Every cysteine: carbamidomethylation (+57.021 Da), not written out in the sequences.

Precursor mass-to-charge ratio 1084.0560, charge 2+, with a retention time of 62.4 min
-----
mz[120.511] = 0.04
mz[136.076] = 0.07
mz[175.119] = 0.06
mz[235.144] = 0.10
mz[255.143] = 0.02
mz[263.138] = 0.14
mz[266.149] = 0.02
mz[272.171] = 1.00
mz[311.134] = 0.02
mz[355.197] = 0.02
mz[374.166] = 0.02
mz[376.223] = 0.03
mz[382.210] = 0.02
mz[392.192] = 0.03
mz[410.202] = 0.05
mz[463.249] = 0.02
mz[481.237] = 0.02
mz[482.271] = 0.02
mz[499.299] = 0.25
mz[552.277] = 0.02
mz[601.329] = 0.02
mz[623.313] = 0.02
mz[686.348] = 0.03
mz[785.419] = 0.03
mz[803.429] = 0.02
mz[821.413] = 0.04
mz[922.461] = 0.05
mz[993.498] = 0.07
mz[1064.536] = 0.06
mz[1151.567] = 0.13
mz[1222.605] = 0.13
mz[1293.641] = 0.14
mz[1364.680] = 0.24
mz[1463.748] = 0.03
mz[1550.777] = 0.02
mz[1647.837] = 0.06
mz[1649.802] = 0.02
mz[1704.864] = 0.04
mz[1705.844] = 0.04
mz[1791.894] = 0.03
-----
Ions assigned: 175.119 y1, 272.171 y2, 601.329 y5, 821.413 y7, 922.461 y8, 993.498 y9, 1064.536 y10, 1151.567 y11, 1222.605 y12, 1293.641 y13, 1364.680 y14, 1463.748 y15, 1550.777 y16, 1647.837 y17, 1704.864 y18, 1791.894 y19, 263.138 b2, 376.223 b3, 803.429 b8, 255.143 y2-NH3, 686.348 b7-H2O, 785.419 b8-H2O, 235.144 a2, 355.197 LSGP internal, 136.076 Imm-Y
Top hit: VYLSGPSVAAASAATGYITDPR 0.99
Formula: C96H151N25O32
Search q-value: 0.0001

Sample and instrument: The sample: organism: Metallosphaera javensis; material: whole cells; treatment: none (host monoculture). Enzymatic digestion was performed using trypsin. Acquisition details: instrument Orbitrap Exploris 480, fragmentation HCD.